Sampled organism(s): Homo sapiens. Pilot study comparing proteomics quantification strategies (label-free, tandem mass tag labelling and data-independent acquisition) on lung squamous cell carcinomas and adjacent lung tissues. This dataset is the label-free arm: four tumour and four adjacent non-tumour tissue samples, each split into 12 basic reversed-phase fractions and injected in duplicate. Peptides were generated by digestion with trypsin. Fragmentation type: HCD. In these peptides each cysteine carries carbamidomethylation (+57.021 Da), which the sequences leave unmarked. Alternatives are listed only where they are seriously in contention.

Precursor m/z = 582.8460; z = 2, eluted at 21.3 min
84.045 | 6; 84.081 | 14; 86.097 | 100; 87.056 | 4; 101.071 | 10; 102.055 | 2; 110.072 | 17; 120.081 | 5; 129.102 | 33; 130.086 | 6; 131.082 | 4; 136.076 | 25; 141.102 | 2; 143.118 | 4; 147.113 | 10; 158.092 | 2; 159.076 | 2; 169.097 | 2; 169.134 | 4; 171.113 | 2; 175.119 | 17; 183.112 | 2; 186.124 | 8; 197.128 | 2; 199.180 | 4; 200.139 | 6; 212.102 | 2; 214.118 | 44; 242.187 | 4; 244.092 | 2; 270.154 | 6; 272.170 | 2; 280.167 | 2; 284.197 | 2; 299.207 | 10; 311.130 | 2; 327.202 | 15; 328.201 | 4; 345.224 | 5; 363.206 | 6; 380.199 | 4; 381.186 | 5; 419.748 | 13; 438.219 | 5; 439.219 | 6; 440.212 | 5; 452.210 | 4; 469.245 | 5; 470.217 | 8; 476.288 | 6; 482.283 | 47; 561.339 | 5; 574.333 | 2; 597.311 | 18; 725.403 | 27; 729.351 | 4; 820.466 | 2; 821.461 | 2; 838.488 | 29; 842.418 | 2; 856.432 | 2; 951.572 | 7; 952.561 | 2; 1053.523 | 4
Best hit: [Carbamyl]-GLILKDHGIR
Match confidence: 99%
Close rivals: none close
Calculated mass: 1163.6775 Da | Backbone bonds with an ion: 7 of 9 | From protein: Plectin (PLEC, Q15149) | Residues: 4169-4178 | Observed mass: 1163.677 Da | Stretches of unproven order: G1-L2, G8-I9
Annotation: 86.097 [imm. L/I], 482.283 [y4], 214.118 [b2], 838.488 [y7], 725.403 [y6], 597.311 [y5], 110.072 [imm. H], 175.119 [y1], 327.202 [b3], 84.081 [imm. K-NH3], 419.748 [y7(2+)], 299.207 [a3], 186.124 [a2], 951.572 [y8], 476.288 [y8(2+)], 363.206 [y6(2+)], 345.224 [y3], 381.186 [int. KDH], 328.201 [y3-NH3], 242.187 [int. LK], 143.118 [int. GI-CO], 158.092 [y1-NH3], 821.461 [y7-NH3], 820.466 [b7], 574.333 [p-NH3(2+)], 171.113 [int. GI]